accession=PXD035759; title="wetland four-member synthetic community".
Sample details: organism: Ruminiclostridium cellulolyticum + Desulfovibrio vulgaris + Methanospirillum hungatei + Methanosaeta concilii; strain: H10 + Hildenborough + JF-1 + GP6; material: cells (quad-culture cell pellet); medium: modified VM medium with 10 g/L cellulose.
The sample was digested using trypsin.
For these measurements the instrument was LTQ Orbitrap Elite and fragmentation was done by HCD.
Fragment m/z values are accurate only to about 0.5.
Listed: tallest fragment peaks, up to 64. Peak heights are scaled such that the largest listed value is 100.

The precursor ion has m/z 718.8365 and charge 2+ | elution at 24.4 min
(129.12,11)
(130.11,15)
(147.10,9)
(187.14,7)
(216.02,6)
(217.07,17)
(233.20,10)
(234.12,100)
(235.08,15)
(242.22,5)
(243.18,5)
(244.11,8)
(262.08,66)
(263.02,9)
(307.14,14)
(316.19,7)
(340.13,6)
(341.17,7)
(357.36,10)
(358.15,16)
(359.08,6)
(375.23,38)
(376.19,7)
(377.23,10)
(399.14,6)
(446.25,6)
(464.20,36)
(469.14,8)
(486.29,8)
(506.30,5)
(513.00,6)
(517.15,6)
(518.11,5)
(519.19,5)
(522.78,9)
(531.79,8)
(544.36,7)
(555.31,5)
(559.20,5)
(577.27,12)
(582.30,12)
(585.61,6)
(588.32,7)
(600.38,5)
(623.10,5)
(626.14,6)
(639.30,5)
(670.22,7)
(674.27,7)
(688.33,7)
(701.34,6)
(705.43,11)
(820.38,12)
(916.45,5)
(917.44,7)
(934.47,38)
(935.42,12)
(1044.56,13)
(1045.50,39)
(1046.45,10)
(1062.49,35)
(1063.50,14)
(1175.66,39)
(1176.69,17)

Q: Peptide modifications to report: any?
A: No, there is none to report.

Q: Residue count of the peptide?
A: Residues: 12.

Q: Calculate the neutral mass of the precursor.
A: 1435.658 Da, the result of (m/z minus 1.00728) times 2.

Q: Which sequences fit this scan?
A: NFIQNDQLSDDK
Match confidence: secure

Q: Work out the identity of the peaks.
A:
  129.12 y1-H2O
  130.11 y1-NH3
  147.10 y1
  234.12 a2
  244.11 b2-H2O or y2-H2O
  262.08 y2 or b2
  357.36 b3-H2O
  358.15 b3-NH3
  375.23 b3
  376.19 b3 iso1
  377.23 y3
  446.25 y4-H2O
  464.20 y4
  486.29 b4-NH3
  522.78 y9-H2O^2+
  531.79 y9^2+
  559.20 y5-H2O
  577.27 y5
  588.32 y10^2+
  600.38 b5-NH3
  688.33 y6-NH3
  705.43 y6
  820.38 y7
  916.45 y8-H2O
  917.44 y8-NH3
  934.47 y8
  935.42 y8 iso1
  1044.56 y9-H2O
  1045.50 y9-NH3
  1046.45 y9-NH3 iso1
  1062.49 y9
  1063.50 y9 iso1
  1175.66 y10
  1176.69 y10 iso1

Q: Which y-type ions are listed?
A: y1, y3, y4, y5, y6, y7, y8, y9 and y10.

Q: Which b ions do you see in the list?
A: b3.

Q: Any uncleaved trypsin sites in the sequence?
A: No, none.

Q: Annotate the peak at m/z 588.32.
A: The signal at m/z 588.32 corresponds to y10^2+, namely the last 10 residues (IQNDQLSDDK), charge 2+.